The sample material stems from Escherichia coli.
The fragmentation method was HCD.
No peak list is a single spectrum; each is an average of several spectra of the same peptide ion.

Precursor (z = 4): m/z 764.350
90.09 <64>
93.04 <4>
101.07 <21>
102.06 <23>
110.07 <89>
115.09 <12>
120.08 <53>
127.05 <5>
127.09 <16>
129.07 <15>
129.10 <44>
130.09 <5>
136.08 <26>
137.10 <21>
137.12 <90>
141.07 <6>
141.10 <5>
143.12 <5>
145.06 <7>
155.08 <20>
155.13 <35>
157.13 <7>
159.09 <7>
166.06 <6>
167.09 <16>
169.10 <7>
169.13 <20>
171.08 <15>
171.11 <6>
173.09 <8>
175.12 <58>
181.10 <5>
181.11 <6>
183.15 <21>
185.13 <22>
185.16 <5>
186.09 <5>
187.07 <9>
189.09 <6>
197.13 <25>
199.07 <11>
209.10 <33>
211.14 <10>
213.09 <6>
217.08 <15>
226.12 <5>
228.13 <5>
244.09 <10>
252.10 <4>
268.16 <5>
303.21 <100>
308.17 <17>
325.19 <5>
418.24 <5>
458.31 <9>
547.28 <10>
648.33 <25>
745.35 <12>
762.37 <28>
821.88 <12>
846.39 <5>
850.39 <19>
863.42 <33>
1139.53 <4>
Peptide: TN[+0.9840]GPLNEQLHERHDASDFETNTEDKR
Certainty: 0.90
PTMs: deamidation on N2
Calculated mass: 3053.3711 Da
Protein's organism: Escherichia coli
Matched peaks: 303.21 [y(2)], 110.07 [H immonium], 175.12 [y(1)], 120.08 [F immonium], 863.42 [y(7)], 762.37 [y(6)], 648.33 [y(5)], 102.06 [E immonium], 101.07 [Q immonium], 217.08 [b(2)], 821.88 [b(14)++], 745.35 [y(6)-NH3], 199.07 [b(2)-H2O], 547.28 [y(4)], 189.09 [a(2)], 268.16 [int GPL], 846.39 [y(7)-NH3], 325.19 [int PLN], 418.24 [y(3)], 1139.53 [y(9)]